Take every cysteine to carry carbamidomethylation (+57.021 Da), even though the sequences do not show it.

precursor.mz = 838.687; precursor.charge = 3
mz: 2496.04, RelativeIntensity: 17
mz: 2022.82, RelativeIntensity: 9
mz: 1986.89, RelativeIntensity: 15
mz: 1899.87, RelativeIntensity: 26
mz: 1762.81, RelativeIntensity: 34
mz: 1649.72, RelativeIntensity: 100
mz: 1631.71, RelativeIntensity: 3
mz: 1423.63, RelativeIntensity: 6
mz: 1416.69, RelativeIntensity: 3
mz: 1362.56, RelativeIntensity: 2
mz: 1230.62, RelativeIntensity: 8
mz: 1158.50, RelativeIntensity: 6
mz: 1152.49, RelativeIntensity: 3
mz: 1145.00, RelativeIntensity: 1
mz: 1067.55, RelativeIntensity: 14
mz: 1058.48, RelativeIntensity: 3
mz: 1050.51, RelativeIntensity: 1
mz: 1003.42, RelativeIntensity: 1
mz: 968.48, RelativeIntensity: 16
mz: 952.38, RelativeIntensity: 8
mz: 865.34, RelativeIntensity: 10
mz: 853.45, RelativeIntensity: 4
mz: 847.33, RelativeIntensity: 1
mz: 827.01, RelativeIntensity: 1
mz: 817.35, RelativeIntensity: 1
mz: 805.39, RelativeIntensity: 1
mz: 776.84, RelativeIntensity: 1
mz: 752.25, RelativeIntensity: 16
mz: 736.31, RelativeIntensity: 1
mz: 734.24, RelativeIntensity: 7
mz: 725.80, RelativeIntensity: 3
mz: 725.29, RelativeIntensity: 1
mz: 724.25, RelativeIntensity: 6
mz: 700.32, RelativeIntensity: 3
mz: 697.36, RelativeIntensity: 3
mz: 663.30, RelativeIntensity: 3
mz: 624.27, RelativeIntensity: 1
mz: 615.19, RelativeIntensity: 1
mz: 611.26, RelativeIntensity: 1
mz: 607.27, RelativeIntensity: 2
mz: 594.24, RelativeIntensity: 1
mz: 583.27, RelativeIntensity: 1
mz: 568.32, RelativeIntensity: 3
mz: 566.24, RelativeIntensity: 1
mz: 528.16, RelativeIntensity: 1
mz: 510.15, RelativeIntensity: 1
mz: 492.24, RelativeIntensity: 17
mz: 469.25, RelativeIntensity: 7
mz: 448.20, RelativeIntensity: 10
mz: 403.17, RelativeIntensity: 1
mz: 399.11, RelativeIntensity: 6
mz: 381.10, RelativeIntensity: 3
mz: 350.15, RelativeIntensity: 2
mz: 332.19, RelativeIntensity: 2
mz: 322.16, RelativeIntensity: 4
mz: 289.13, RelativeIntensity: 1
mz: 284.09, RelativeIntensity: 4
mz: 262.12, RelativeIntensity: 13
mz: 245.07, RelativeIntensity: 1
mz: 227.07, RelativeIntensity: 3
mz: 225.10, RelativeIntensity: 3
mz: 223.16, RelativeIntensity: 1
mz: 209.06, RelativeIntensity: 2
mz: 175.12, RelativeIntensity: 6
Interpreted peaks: 1649.72 -> b15, 1762.81 -> y14, 1899.87 -> y15, 492.24 -> y3, 752.25 -> b7, 1986.89 -> y16, 865.34 -> b8, 2022.82 -> b18, 952.38 -> y7, 734.24 -> b7-H2O, 399.11 -> b4, 1423.63 -> y11, 175.12 -> y1, 724.25 -> a7, 284.09 -> b3, 227.07 -> b2, 381.10 -> b4-H2O, 1152.49 -> y9, 1631.71 -> b15-H2O, 225.10 -> int SH, 1058.48 -> y17^2, 209.06 -> b2-H2O, 607.27 -> y4, 1362.56 -> b12, 725.29 -> b13^2, 528.16 -> b5, 245.07 -> int DE, 624.27 -> b11^2, 847.33 -> b8-H2O, 1003.42 -> b18-NH3^2, 615.19 -> b6, 736.31 -> y5, 776.84 -> y12^2, 510.15 -> b5-H2O, 289.13 -> y2-NH3
Interpretation: EN(-nh3)GDESHLPERDSLSEEDWMR
Conf.: fair, 75%
Measured neutral mass: 2513.039 Da

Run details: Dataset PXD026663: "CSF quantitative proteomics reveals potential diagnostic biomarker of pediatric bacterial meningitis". Biological source: Homo sapiens. Label-free proteomics of cerebrospinal fluid from children with bacterial meningitis, viral meningitis and non-infected hospital controls. The aim is to find proteins that distinguish bacterial meningitis from the other groups as diagnostic biomarkers. Sample details: material: cerebrospinal fluid. The protein sample was treated with trypsin for digestion. The mass spectrometer was Q Exactive. These are deconvoluted peaks, so an ion of higher charge, the precursor included, can appear at its 1+ m/z.